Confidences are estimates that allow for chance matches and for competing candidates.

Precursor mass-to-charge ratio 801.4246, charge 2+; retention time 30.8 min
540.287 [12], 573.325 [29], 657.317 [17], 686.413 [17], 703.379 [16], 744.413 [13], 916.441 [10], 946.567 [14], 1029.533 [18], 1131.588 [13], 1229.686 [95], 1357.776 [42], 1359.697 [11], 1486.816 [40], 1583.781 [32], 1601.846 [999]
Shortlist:
#1 DEKPADFLLPETVK 0.90
Elemental formula: C73H116N16O24; Theoretical neutral mass: 1600.8348 Da; Intensity explained: 92%; Bond coverage: 6 of 13; Order taken from the database: P4-D6, F7-L8, P10-K14
Assigned peaks:
y5 573.33
y6 686.41
y8 946.57
y11 1229.69
y12 1357.78
y13 1486.82
b8 916.44
b9 1029.53
prec 1601.85

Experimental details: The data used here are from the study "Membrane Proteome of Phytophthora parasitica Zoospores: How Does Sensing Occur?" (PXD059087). Derived from Phytophthora nicotianae. Conditions of this sample: material: zoospore flagella membrane fraction; time: zoospore stage; medium: V8 liquid medium, then 2% water agar for 7 days, zoospores released in water; extract: membrane-enriched (Mem-PER), SDS-PAGE gel band in-gel tryptic digest. Proteolytic enzyme: trypsin. Mass spectrometer: timsTOF Pro.